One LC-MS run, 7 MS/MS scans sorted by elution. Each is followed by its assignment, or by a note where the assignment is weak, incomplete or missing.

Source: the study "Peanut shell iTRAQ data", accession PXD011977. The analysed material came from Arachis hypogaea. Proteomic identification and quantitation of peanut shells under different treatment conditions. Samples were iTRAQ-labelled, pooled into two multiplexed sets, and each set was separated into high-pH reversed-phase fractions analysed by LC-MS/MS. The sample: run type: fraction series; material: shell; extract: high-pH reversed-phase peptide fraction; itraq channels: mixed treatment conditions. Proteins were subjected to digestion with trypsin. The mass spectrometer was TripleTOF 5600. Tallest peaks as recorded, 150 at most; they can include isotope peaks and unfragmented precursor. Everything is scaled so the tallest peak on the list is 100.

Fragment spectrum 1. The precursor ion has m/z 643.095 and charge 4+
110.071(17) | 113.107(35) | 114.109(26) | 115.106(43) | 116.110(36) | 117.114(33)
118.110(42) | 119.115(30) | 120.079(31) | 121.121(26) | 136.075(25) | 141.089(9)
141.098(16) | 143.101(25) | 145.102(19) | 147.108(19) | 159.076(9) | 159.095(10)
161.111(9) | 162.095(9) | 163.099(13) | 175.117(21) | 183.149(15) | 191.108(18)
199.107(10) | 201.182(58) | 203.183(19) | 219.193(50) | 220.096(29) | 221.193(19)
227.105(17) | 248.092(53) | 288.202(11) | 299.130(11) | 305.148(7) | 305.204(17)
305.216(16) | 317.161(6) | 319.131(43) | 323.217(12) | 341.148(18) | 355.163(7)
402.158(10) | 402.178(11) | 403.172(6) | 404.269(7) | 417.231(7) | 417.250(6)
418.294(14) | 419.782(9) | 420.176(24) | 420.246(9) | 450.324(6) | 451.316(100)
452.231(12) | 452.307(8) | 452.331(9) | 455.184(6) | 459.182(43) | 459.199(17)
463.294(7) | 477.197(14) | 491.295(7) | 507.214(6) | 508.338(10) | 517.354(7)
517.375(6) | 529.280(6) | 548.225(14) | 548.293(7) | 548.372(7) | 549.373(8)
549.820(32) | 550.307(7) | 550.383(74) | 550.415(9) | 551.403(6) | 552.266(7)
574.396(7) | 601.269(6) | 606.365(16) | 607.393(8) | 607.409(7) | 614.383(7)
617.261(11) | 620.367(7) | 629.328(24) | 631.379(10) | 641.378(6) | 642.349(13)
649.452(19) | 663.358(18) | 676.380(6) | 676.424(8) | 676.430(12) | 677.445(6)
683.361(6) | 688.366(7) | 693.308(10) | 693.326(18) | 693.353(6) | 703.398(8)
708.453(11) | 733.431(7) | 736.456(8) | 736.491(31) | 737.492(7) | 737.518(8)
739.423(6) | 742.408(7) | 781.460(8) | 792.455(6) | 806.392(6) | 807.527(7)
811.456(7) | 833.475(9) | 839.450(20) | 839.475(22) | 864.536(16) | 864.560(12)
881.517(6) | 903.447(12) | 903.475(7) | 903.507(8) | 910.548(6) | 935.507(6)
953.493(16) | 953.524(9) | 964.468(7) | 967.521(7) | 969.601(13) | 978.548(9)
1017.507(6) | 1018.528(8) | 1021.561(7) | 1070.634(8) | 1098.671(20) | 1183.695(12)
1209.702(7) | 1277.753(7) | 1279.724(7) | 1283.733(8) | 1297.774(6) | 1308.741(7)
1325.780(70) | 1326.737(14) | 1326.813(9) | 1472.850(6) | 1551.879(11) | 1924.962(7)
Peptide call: [+304.2054]-K[+304.2054]TMEINPENPIM[+15.9949]EELR at M+1
Assignment confidence: 75%
Also possible: [+304.2054]-K[+304.2054]TMEINPEN[+0.9840]PIM[+15.9949]EELR [10%]
Peak annotations, assuming the first: 113.107 = tag reporter, 114.109 = tag reporter, 115.106 = tag reporter, 116.110 = tag reporter, 117.114 = tag reporter, 118.110 = tag reporter, 119.115 = tag reporter, 121.121 = tag reporter, 175.117 = y1, 288.202 = y2, 417.250 = y3, 419.782 = b2^2+, 452.231 = y7^2+, 549.820 = b4^2+, 606.365 = b5^2+, 693.326 = y5, 703.398 = b7-NH3^2+, 737.518 = b1, 742.408 = y6-CH4SO, 806.392 = y6, 903.447 = y7, 969.601 = b3, 1017.507 = y8, 1297.774 = a6, 1308.741 = b6-NH3, 1325.780 = b6, 1551.879 = b8

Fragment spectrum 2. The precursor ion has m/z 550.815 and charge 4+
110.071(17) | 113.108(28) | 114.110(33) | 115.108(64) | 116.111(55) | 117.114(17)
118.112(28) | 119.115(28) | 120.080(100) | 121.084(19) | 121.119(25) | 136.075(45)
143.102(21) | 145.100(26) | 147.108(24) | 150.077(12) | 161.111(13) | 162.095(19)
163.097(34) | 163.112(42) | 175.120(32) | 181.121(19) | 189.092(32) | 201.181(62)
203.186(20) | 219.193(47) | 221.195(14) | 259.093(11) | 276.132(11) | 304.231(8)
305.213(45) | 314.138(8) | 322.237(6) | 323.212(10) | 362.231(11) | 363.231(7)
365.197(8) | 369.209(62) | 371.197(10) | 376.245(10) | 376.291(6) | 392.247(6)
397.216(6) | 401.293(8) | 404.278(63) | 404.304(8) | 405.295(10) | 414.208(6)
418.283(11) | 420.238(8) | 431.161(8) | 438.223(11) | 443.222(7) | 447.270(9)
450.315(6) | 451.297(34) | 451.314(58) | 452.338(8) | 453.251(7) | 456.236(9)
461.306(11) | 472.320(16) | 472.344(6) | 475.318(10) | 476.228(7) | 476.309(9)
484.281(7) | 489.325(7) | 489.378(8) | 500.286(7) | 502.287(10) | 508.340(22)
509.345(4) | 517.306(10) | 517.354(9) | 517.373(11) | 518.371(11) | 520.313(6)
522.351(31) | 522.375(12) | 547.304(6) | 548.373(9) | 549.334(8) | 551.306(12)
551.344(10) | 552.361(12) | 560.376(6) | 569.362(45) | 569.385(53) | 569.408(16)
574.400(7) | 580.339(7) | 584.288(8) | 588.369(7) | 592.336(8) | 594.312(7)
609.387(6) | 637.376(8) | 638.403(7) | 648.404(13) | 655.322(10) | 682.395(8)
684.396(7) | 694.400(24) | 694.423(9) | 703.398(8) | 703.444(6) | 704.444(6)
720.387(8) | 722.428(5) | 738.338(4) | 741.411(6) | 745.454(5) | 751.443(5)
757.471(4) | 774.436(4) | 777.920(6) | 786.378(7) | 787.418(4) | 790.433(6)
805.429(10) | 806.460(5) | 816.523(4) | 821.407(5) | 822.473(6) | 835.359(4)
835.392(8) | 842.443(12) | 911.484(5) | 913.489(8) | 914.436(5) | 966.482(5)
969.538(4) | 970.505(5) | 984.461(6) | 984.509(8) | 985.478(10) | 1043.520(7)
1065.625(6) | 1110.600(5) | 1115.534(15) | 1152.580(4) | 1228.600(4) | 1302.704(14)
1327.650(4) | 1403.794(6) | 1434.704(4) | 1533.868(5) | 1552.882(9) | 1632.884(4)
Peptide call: [+304.2054]-VLMATNRPDTLDPALLR
Assignment confidence: 99%
Chemical formula: C89[13C]7H166N27[15N]O28S | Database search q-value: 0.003
Peak annotations: 113.108 = tag reporter, 114.110 = tag reporter, 115.108 = tag reporter, 116.111 = tag reporter, 117.114 = tag reporter, 118.112 = tag reporter, 119.115 = tag reporter, 121.119 = tag reporter, 175.120 = y1, 305.213 = tag ion, 376.291 = a1, 401.293 = y3, 404.278 = b1, 472.320 = y4, 489.378 = a2, 517.373 = b2, 547.304 = y10-NH3^2+, 569.385 = y5, 648.404 = b3, 684.396 = y6, 741.411 = y13^2+, 842.443 = y15^2+, 1110.600 = y10, 1302.704 = b9

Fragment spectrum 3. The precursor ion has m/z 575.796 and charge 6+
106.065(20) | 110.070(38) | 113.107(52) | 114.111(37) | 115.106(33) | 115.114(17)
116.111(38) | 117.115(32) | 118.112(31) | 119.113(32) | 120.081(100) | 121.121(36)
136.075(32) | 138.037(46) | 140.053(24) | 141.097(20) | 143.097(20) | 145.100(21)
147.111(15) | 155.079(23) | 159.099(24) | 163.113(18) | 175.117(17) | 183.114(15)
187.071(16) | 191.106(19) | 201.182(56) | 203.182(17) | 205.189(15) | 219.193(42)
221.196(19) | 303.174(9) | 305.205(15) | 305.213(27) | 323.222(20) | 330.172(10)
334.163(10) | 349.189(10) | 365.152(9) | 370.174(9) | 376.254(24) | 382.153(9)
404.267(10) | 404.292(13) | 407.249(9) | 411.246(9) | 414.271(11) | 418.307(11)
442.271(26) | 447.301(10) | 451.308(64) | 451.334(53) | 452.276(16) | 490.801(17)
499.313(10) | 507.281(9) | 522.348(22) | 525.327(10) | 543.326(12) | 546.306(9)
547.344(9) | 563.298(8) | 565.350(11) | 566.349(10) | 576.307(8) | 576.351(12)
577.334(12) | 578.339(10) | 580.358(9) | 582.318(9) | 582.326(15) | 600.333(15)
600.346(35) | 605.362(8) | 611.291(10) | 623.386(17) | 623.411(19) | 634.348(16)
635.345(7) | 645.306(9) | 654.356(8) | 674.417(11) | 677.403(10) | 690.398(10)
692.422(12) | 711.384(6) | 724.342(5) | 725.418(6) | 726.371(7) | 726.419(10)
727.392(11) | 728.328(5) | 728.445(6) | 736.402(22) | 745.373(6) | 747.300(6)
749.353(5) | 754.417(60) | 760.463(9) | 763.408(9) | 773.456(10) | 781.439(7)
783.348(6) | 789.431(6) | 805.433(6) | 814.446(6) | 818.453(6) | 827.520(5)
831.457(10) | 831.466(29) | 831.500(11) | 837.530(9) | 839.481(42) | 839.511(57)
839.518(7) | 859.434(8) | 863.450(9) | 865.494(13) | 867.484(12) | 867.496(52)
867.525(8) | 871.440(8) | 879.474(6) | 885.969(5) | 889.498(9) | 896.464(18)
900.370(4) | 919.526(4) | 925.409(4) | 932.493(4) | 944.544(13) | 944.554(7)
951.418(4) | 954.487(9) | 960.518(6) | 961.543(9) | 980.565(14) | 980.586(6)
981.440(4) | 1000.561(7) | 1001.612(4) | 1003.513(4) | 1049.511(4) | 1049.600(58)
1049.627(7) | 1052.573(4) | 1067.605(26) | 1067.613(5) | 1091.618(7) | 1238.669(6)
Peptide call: unknown

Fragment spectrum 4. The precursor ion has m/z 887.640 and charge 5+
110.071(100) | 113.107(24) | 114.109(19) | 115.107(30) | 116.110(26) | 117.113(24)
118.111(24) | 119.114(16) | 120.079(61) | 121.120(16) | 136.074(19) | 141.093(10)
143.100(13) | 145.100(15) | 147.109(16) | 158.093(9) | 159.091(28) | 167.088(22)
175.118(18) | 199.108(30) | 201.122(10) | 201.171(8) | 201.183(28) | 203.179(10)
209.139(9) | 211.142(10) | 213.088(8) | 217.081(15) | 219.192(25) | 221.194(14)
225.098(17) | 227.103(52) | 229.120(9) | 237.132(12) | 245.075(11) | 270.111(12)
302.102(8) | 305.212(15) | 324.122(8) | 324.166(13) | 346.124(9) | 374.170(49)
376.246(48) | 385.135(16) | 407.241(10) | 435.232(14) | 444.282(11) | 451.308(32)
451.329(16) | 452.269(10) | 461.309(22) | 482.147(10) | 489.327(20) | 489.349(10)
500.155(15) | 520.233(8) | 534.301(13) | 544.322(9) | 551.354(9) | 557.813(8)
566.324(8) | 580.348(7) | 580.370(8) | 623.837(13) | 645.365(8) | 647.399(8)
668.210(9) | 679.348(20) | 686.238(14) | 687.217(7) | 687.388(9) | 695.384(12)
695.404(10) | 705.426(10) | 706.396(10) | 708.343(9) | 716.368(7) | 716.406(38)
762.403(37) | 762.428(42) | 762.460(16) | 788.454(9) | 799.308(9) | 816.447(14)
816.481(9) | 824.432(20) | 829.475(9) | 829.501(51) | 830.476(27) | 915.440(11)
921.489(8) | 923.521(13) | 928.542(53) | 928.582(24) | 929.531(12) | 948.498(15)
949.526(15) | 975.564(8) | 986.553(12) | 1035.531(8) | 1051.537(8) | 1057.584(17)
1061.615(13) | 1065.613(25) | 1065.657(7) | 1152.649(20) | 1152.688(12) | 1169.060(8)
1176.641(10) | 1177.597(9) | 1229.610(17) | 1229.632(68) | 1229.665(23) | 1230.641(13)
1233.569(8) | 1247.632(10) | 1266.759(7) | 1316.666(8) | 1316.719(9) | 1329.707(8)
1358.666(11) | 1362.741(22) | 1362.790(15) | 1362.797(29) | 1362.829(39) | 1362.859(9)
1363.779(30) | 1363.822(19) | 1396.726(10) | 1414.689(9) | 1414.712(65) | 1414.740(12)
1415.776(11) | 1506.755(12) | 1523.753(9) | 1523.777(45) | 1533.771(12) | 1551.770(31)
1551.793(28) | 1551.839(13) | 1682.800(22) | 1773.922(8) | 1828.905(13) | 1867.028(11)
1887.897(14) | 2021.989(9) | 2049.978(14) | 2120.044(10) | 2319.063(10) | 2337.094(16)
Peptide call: [+304.2054]-RPEEIGAGDQGHMFGYATDETPEFMPLSHVLATQLGAR at M+1
Assignment confidence: 99%
Chemical formula: C187[13C]7H298N53[15N]O61S2 | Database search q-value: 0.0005
Peak annotations: 110.071 = immonium H, 113.107 = tag reporter, 114.109 = tag reporter, 115.107 = tag reporter, 116.110 = tag reporter, 117.113 = tag reporter, 118.111 = tag reporter, 119.114 = tag reporter, 121.120 = tag reporter, 136.074 = immonium Y, 158.093 = y1-NH3, 175.118 = y1, 305.212 = tag ion, 324.166 = SHV internal, 346.124 = TDE internal, 374.170 = PEF internal, 435.232 = PLSH internal, 461.309 = b1, 534.301 = PLSHV internal, 544.322 = y5, 557.813 = b8^2+, 645.365 = y6, 679.348 = b10^2+, 716.406 = y7, 788.454 = a4, 816.447 = b4, 829.501 = y8, 915.440 = b14^2+, 928.542 = y9, 929.531 = b5, 986.553 = b6, 1057.584 = b7, 1065.613 = y10, 1152.649 = y11, 1169.060 = b19^2+, 1229.632 = b9, 1230.641 = b9 isotope, 1233.569 = b20^2+, 1362.790 = y13, 1396.726 = b11-H2O, 1414.712 = b11, 1523.777 = a12, 1533.771 = b12-H2O, 1551.793 = b12, 1682.800 = b13, 2049.978 = b16, 2319.063 = b19-H2O, 2337.094 = b19

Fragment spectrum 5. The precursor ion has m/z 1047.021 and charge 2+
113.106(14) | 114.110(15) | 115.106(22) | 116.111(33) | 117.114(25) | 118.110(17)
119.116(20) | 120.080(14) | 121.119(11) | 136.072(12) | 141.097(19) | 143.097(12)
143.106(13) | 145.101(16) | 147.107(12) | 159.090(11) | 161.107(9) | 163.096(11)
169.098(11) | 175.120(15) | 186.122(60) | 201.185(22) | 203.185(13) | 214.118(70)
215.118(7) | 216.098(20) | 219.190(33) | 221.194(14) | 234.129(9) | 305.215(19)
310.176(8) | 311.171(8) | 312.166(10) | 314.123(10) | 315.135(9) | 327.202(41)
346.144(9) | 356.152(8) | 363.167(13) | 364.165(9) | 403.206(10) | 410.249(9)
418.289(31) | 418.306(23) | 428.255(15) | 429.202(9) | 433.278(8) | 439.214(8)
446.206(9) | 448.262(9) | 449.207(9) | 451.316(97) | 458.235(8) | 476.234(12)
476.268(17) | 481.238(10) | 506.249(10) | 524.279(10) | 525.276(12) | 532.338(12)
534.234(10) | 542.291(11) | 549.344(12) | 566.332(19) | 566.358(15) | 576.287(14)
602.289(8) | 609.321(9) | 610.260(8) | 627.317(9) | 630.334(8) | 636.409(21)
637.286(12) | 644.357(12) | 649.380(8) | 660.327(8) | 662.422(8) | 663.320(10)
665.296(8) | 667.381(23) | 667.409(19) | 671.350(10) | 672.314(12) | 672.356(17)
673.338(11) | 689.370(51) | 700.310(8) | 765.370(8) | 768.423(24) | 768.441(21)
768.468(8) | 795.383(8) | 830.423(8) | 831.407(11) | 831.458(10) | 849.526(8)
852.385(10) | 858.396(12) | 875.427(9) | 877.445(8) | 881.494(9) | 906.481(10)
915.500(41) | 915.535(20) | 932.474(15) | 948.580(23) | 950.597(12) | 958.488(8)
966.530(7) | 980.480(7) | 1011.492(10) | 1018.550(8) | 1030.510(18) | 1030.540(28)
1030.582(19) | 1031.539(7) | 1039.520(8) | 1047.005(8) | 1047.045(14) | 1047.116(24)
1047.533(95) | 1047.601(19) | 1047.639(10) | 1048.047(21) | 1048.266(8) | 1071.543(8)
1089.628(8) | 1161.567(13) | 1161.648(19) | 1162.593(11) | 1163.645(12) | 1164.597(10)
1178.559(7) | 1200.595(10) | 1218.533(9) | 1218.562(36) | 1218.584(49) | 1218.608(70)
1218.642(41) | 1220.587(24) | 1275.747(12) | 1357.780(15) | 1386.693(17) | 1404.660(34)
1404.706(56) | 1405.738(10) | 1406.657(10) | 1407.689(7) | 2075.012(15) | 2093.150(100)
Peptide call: NVLTNFWGMDFTTDK[+304.2054]
Assignment confidence: 99%
Chemical formula: C88[13C]7H141N22[15N]O28S | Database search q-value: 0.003
Peak annotations: 113.106 = tag reporter, 114.110 = tag reporter, 115.106 = tag reporter, 116.111 = tag reporter, 117.114 = tag reporter, 118.110 = tag reporter, 119.116 = tag reporter, 121.119 = tag reporter, 159.090 = immonium W, 186.122 = a2, 214.118 = b2, 310.176 = b3-NH3, 327.202 = b3, 363.167 = TNF internal, 428.255 = b4, 451.316 = y1, 524.279 = b5-H2O, 525.276 = b5-NH3, 542.291 = b5, 649.380 = y3-H2O, 667.381 = y3, 671.350 = b6-H2O, 689.370 = b6, 768.441 = y4, 858.396 = b7-NH3, 875.427 = b7, 915.500 = y5, 932.474 = b8, 1030.540 = y6, 1031.539 = y6 isotope, 1161.567 = y7, 1200.595 = y8-H2O, 1218.608 = y8, 1386.693 = y9-H2O, 1404.660 = y9

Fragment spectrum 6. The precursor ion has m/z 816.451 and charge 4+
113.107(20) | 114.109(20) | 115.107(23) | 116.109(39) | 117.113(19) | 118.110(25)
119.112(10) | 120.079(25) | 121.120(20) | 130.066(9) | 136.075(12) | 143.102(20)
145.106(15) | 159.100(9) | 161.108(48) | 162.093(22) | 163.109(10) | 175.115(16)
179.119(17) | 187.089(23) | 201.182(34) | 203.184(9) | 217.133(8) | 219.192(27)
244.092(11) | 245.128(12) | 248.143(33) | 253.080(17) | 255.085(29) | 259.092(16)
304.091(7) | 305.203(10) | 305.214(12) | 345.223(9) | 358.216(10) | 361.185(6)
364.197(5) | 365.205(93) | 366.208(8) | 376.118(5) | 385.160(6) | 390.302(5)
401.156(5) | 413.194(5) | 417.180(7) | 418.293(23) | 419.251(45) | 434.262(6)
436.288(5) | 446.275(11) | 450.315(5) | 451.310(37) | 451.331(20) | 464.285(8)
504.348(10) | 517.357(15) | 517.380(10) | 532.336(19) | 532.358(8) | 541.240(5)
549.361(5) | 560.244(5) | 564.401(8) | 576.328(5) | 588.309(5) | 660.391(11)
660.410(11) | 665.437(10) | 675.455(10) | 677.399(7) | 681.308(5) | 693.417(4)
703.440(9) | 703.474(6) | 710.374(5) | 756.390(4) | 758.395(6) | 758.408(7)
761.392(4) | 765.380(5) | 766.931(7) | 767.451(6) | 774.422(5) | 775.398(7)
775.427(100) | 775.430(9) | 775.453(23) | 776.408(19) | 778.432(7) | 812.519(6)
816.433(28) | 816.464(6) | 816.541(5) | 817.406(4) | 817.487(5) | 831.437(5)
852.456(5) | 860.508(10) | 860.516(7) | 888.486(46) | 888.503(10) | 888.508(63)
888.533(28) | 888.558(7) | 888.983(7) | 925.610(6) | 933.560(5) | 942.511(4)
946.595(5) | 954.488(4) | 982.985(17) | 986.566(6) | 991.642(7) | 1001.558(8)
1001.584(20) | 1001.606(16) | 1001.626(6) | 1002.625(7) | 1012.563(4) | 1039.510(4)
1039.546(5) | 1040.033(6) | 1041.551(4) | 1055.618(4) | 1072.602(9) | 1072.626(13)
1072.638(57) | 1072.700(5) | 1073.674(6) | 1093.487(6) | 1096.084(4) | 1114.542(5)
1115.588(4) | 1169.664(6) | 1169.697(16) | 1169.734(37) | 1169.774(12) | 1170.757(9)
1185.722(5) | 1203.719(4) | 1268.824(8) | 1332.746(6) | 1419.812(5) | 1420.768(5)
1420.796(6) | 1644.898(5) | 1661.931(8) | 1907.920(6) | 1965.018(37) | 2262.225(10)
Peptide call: [+304.2054]-NLQDIIAILGMDELSED[-18.0106]DK[+304.2054]LTVAR
Assignment confidence: 35%
Also possible: [+304.2054]-NLQDIIAILGMDELSEDD[-18.0106]K[+304.2054]LTVAR [35%]; [+304.2054]-NLQDIIAILGMDELSE[-18.0106]DDK[+304.2054]LTVAR [10%]
Peak annotations, assuming the first: 113.107 = tag reporter, 114.109 = tag reporter, 115.107 = tag reporter, 116.109 = tag reporter, 117.113 = tag reporter, 118.110 = tag reporter, 119.112 = tag reporter, 121.120 = tag reporter, 175.115 = y1, 305.214 = tag ion, 345.223 = y3, 376.118 = MDE internal, 417.180 = LGMD internal, 419.251 = b1, 446.275 = y4, 504.348 = a2, 532.336 = b2, 660.391 = b3, 710.374 = y10^2+, 758.395 = b4-NH3, 758.408 = y11-NH3^2+, 766.931 = y11^2+, 775.427 = b4, 831.437 = y12^2+, 860.508 = a5, 888.508 = b5, 954.488 = y14^2+, 982.985 = y15^2+, 991.642 = y6, 1001.584 = b6, 1039.546 = y16^2+, 1055.618 = b7-NH3, 1072.626 = b7, 1096.084 = y17^2+, 1185.722 = b8, 1203.719 = y8, 1332.746 = y9, 1644.898 = y12-NH3, 1661.931 = y12, 1965.018 = y15, 2262.225 = y18

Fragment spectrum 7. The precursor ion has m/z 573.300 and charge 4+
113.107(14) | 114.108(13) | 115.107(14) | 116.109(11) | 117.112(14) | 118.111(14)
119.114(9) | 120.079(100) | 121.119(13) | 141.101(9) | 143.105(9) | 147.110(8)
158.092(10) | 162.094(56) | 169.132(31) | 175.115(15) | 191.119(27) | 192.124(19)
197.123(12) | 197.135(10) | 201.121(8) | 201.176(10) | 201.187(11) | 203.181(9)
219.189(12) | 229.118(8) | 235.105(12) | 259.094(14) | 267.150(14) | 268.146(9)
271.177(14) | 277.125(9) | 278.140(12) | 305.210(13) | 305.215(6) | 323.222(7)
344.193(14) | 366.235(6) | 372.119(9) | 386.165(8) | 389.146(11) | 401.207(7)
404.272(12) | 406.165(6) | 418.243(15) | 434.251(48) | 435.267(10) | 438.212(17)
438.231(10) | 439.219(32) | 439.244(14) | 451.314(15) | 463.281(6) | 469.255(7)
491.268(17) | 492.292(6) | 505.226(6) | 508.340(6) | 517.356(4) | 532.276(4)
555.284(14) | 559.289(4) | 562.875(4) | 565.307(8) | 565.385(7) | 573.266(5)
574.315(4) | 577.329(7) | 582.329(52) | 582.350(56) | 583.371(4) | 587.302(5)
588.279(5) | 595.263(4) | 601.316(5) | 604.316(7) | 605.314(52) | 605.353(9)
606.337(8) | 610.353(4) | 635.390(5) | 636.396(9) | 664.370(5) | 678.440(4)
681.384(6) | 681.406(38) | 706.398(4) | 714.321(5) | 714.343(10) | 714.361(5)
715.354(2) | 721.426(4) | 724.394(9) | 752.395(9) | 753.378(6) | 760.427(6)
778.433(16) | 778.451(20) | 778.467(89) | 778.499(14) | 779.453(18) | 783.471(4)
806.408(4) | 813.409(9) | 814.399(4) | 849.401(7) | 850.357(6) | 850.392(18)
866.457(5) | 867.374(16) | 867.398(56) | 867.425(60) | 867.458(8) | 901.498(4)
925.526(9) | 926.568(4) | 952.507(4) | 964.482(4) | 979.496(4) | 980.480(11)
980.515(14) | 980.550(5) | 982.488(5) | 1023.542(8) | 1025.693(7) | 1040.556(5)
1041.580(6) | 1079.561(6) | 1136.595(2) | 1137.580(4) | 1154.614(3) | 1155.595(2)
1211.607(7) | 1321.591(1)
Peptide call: [+304.2054]-EGNFDLVGNN[+0.9840]FPVFFIR
Assignment confidence: 85%
Also possible: [+304.2054]-EGNFDLVGN[+0.9840]NFPVFFIR [15%]
Chemical formula: C101[13C]7H156N25[15N]O29 | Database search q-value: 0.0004
Peak annotations, assuming the first: 113.107 = tag reporter, 114.108 = tag reporter, 115.107 = tag reporter, 116.109 = tag reporter, 117.112 = tag reporter, 118.111 = tag reporter, 119.114 = tag reporter, 121.119 = tag reporter, 158.092 = y1-NH3, 175.115 = y1, 271.177 = y2-NH3, 305.210 = tag ion, 344.193 = FPV internal, 386.165 = VGNN[+0.9840] internal, 418.243 = y3-NH3, 434.251 = b1, 435.267 = y3, 463.281 = a2, 491.268 = b2, 565.307 = y4-NH3, 577.329 = a3, 582.350 = y4, 587.302 = b3-H2O, 605.314 = b3, 664.370 = y5-NH3, 681.406 = y5, 724.394 = a4, 752.395 = b4, 778.467 = y6, 849.401 = b5-H2O, 850.392 = b5-NH3, 867.425 = b5, 925.526 = y7, 952.507 = a6, 980.515 = b6, 1023.542 = y8-NH3, 1040.556 = y8, 1079.561 = b7, 1136.595 = b8, 1137.580 = y9-NH3, 1154.614 = y9, 1211.607 = y10